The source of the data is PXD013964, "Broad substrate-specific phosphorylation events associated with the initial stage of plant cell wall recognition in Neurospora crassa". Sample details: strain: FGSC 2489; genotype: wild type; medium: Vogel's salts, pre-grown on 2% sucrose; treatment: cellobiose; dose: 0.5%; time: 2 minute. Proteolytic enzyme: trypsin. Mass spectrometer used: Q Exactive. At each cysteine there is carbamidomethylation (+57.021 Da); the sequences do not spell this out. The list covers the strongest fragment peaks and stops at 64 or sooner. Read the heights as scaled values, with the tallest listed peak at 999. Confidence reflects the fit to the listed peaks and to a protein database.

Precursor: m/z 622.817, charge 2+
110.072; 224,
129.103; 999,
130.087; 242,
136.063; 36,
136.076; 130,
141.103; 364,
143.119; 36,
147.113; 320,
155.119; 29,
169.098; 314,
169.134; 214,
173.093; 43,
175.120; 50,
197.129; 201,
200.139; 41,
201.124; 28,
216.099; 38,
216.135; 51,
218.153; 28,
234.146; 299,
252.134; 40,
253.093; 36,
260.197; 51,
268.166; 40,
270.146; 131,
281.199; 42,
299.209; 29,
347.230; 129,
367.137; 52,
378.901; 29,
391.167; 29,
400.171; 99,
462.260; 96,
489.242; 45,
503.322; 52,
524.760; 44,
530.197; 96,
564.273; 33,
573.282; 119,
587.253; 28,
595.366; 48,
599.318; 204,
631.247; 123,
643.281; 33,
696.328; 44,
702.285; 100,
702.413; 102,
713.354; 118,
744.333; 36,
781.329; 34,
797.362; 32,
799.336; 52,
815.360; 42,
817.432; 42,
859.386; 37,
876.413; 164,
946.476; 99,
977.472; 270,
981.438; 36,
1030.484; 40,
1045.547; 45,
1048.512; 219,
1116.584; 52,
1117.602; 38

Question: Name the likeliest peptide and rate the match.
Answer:
1. VPATYNHDLSK (prob. 99%)

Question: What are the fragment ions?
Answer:
ion	m/z
y1	147.113
y2	234.146
y3	347.230
y4	462.260
y5	599.318
y6	713.354
y7	876.413
y8	977.472
y8(2+)	489.242
y9	1048.512
y9(2+)	524.760
y10(2+)	573.282
b2	197.129
b3	268.166
y1-18	129.103
y1-17	130.087
y2-18	216.135
y6-17	696.328
y7-17	859.386
y9-18	1030.484
y10-18(2+)	564.273
a2	169.134
internal-PA-28	141.103
internal-PA	169.098
internal-AT	173.093
internal-LS	201.124
internal-PAT-18	252.134
internal-HD	253.093
internal-PAT	270.146
internal-NHD	367.137
internal-YNHD	530.197
immonium H	110.072
immonium Y	136.076

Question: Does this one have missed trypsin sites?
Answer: Zero.